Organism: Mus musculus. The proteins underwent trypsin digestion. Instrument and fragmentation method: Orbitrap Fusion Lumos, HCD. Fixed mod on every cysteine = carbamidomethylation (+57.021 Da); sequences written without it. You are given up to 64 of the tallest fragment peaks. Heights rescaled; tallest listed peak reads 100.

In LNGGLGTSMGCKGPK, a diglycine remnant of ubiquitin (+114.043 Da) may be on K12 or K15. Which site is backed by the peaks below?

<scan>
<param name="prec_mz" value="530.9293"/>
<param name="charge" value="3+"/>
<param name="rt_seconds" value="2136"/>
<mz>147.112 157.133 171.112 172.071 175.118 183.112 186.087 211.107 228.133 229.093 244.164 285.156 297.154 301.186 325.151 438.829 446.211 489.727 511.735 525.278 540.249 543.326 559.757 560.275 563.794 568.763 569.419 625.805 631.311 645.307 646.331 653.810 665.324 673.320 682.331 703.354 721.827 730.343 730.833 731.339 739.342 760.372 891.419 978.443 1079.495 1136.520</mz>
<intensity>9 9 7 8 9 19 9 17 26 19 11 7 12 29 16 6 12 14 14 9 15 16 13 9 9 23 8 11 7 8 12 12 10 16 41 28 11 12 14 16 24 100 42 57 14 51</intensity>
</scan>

The residue carrying it is K12: LNGGLGTSMGCK[GG]GPK. Ion(s) y1 at 147.112, y2 at 244.164 and y3 at 301.186: match for K12, no match for K15.

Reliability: secure
Marked peaks:
y1 147.112
GL internal 171.112
NG internal 172.071
b2-NH3 211.107
b2 228.133
NGG internal 229.093
y2 244.164
b3 285.156
y3 301.186
b4-NH3 325.151
y7 2+ 446.211
y8 2+ 489.727
y9 2+ 540.249
y4 543.326
y10-H2O 2+ 559.757
y10 2+ 568.763
y12-NH3 2+ 645.307
y12 2+ 653.810
y13-H2O 2+ 673.320
y13 2+ 682.331
y5 703.354
y14-H2O 2+ 730.343
y14-NH3 2+ 730.833
y14-NH3 2+ isotope 731.339
y14 2+ 739.342
y6 760.372
y7 891.419
y8 978.443
y9 1079.495
y10 1136.520